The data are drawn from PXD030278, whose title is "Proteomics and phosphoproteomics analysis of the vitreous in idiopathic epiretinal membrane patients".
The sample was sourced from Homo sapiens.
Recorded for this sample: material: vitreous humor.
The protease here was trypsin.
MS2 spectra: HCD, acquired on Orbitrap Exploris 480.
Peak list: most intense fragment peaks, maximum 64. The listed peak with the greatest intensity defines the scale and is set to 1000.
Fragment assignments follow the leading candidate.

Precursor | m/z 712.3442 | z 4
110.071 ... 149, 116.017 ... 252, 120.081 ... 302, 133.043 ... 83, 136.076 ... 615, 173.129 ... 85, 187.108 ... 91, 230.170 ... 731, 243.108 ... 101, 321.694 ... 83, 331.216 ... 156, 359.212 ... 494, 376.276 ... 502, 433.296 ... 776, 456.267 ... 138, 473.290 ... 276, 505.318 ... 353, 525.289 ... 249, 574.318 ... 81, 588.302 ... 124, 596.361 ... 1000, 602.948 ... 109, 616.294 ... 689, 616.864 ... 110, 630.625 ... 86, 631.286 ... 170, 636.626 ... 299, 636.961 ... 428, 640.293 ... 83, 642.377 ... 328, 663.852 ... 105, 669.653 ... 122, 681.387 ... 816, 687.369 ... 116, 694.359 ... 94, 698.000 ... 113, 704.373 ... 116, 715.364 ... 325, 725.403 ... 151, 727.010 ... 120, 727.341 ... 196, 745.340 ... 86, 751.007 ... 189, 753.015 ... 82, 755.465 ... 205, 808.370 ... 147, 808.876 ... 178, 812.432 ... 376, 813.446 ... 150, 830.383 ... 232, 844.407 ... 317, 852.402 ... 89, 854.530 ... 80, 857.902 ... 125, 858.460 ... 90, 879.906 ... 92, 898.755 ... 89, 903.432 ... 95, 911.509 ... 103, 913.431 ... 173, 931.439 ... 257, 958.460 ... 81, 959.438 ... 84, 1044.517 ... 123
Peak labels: none
Peptide: unassigned
Precursor neutral mass: 2845.348 Da